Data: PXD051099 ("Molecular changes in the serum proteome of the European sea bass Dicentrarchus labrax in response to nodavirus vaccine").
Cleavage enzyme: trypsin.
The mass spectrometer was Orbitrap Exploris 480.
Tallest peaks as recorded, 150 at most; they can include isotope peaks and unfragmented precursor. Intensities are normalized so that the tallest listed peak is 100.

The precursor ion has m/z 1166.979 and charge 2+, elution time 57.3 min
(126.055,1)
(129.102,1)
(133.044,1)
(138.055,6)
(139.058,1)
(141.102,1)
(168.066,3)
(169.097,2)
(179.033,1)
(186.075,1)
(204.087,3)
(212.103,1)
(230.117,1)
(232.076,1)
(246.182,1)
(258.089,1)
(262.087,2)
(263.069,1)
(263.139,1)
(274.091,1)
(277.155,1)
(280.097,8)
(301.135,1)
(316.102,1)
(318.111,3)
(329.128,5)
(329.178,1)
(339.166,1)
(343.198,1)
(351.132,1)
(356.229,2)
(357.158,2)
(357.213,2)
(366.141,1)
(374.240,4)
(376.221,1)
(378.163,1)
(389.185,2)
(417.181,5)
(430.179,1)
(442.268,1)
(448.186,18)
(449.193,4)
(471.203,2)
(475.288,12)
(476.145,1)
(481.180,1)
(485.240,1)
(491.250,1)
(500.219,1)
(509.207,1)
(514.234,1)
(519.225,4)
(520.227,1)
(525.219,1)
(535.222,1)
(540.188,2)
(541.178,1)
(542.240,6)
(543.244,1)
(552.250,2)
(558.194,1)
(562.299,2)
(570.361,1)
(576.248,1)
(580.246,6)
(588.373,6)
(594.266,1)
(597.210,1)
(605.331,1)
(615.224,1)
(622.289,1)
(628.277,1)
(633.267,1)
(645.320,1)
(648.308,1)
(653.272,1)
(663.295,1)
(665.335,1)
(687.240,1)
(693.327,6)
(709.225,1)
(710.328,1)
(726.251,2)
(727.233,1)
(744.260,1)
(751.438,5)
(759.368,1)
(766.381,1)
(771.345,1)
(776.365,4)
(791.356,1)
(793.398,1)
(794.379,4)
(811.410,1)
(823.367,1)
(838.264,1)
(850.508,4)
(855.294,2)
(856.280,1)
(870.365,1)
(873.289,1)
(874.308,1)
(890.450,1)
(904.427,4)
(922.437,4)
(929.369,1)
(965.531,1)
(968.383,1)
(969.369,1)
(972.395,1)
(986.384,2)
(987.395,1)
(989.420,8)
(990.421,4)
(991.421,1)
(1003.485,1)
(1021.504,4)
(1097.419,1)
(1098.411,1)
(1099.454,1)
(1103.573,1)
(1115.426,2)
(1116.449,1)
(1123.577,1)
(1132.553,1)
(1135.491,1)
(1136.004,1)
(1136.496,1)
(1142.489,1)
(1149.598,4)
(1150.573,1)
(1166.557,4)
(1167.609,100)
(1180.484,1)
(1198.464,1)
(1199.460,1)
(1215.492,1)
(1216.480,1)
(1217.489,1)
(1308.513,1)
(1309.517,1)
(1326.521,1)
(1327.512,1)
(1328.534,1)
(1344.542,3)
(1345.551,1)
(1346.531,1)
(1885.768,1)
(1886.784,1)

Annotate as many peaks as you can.
y(2) +C[Carbamidomethyl]T (280.097) | y(3) +A (351.132) | y(4) +P (448.186) | y(5) +A (519.225) | y(6) +N (633.267) | y(9) +PC[Carbamidomethyl]V (989.420) | b(5) (558.194) | b(6) +G (615.224) | b(7) +E (744.260) | b(8) +E (873.289) | b(9) +L (986.384) | b(10) +E (1115.426) | b(11) +T (1216.480) | b(12) +Q (1344.542) | b(17) (1885.768) | y(2)-18 (262.087) | y(4)-18 (430.179) | y(9)-17 (972.395) | y(10)-18 (1099.454) | b(5)-18 (540.188) | b(5)-17 (541.178) | b(6)-18 (597.210) | b(7)-18 (726.251) | b(7)-17 (727.233) | b(8)-18 (855.294) | b(8)-17 (856.280) | b(9)-18 (968.383) | b(9)-17 (969.369) | b(10)-18 (1097.419) | b(10)-17 (1098.411) | b(11)-18 (1198.464) | b(12)-18 (1326.521) | internal PAC[Carbamidomethyl] (329.128) | internal PC[Carbamidomethyl]V (357.158) | internal PC[Carbamidomethyl]VN (471.203) | internal C[Carbamidomethyl]GEE (476.145) | internal PC[Carbamidomethyl]VNA (542.240) | internal PNC[Carbamidomethyl]GEE (687.240) | Imm-C(cam) (133.044) | y(4) 13C (449.193) | y(5) 13C (520.227) | internal PC[Carbamidomethyl]VNA 13C (543.244) | b(9) 13C (987.395) | y(9) 13C (990.421) | y(9) 13C2 (991.421) | b(11)-18 13C (1199.460) | b(11) 13C (1217.489) | b(12) 13C (1345.551) | b(17) 13C (1886.784)

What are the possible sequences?
EGPNC[Carbamidomethyl]GEELETQPC[Carbamidomethyl]VNAPAC[Carbamidomethyl]T
Confidence: 0.99

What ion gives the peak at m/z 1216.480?
At m/z 1216.480 the ion is b(11), which denotes the first 11 residues (EGPNCGEELET), charge 1+.

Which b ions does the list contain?
b5, b6, b7, b8, b9, b10, b11, b12 and b17.

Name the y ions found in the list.
y2, y3, y4, y5, y6 and y9.

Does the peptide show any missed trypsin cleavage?
None were missed.